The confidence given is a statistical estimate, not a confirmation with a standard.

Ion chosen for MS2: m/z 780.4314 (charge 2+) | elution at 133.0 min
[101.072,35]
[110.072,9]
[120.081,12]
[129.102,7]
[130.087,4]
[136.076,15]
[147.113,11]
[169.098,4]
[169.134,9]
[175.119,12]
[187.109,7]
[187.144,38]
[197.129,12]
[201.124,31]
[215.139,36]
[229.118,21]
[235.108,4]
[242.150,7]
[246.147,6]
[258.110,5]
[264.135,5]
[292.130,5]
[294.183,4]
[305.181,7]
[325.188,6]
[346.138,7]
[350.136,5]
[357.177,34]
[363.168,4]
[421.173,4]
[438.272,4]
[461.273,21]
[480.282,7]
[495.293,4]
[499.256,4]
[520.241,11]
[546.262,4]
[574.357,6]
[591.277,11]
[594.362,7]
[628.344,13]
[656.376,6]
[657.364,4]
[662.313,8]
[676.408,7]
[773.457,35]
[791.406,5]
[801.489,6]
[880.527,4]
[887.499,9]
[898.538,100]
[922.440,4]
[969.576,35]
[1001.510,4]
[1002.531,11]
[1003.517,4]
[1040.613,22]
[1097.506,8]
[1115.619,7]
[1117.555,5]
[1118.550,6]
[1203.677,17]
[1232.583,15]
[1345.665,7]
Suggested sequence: DLQYAAPGGLIGVGTK
Confidence in the match: fairly confident
Molecular formula: C70H114N18O22; Mass error: +8.2 ppm; Share of listed intensity explained: 58%; Bonds covered: 10 of 15; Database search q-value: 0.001; Observed mass: 1558.848 Da; Peptide ends: one end was not made by the enzyme; Order not shown by the fragments: D1-L2, G8-L10, G12-V13, G14-T15
Fragment annotation: 147.113 y1; 305.181 y3; 461.273 y5; 574.357 y6; 801.489 y9; 898.538 y10; 969.576 y11; 1040.613 y12; 1203.677 y13; 229.118 b2; 357.177 b3; 520.241 b4; 591.277 b5; 662.313 b6; 129.102 y1-H2O; 130.087 y1-NH3; 880.527 y10-H2O; 657.364 y14-H2O^2; 201.124 a2; 169.098 internal AP; 235.108 internal YA; 242.150 internal LQ; 264.135 internal QY-CO; 292.130 internal QY; 325.188 internal PGGL; 363.168 internal QYA; 438.272 internal PGGLI; 495.293 internal PGGLIG; 101.072 immonium Q; 136.076 immonium Y

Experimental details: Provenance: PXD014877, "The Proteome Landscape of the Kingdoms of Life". Sample conditions: organism: Gallus gallus; fraction: high-pH fraction 7. Enzymatic digestion was performed using trypsin. Peptides were fragmented with HCD and the spectra were recorded on Q Exactive.